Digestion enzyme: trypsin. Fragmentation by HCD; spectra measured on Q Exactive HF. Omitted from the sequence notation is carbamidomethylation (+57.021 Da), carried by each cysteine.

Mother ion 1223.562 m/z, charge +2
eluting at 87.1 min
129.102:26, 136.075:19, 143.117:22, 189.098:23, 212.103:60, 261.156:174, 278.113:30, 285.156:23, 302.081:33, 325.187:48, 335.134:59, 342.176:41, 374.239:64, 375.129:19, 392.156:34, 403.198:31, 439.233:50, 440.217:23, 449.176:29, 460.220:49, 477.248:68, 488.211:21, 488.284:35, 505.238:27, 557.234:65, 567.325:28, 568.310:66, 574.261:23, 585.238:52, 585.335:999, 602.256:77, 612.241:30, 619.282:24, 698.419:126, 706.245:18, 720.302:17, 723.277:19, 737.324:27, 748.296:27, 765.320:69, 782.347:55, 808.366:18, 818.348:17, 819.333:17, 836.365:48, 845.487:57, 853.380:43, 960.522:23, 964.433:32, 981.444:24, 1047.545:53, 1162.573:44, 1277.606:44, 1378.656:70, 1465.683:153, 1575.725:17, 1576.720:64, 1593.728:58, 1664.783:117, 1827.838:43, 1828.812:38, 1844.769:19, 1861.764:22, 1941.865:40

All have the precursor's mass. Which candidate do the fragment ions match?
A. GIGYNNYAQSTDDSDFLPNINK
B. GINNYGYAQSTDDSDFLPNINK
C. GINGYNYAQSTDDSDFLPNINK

C - GINGYNYAQSTDDSDFLPNINK. Matched b and y ions stand at 22 for A, 21 for B and 24 for C.

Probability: 99%
Fragment ions: 129.102 (y1-H2O+), 136.075 (imm. Y), 143.117 (a2+), 212.103 (internal PN), 261.156 (y2+), 278.113 (internal YN), 285.156 (b3+), 325.187 (internal LPN), 335.134 (internal NGY), 342.176 (b4+), 374.239 (y3+), 439.233 (internal PNIN), 449.176 (internal NGYN), 477.248 (a5+), 488.211 (b5-NH3+), 488.284 (y4+), 505.238 (b5+), 568.310 (y5-NH3+), 585.335 (y5+), 602.256 (b6-NH3+), 619.282 (b6+), 698.419 (y6+), 765.320 (b7-NH3+), 782.347 (b7+), 836.365 (b8-NH3+), 845.487 (y7+), 853.380 (b8+), 960.522 (y8+), 981.444 (b9+), 1047.545 (y9+), 1162.573 (y10+), 1277.606 (y11+), 1378.656 (y12+), 1465.683 (y13+), 1575.725 (y14-H2O+), 1576.720 (y14-NH3+), 1593.728 (y14+), 1664.783 (y15+), 1827.838 (y16+), 1844.769 (b17-NH3+), 1861.764 (b17+), 1941.865 (y17+)